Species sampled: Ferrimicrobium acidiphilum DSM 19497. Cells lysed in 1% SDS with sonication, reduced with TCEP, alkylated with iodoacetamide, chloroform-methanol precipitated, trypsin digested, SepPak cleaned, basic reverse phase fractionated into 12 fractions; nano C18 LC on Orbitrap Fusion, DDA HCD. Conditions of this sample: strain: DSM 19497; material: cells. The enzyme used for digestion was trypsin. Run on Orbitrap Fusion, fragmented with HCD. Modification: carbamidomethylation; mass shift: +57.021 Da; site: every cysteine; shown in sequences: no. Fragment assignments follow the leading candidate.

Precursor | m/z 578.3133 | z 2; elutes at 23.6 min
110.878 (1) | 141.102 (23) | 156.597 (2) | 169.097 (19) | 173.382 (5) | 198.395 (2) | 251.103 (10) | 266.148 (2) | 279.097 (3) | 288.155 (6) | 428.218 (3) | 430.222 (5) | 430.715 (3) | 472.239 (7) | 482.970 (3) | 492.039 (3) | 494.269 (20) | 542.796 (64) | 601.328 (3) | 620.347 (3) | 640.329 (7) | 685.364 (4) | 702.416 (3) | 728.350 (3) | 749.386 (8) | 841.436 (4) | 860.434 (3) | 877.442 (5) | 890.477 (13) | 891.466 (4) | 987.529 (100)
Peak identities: 702.416 is y6, 890.477 is y8, 987.529 is y9, 494.269 is y9 2+, 542.796 is y10 2+, 169.097 is b2, 266.148 is b3, 141.102 is a2
Suggested sequence: APPGMSVQQIK
Posterior probability: 0.80
Observed mass: 1154.612 Da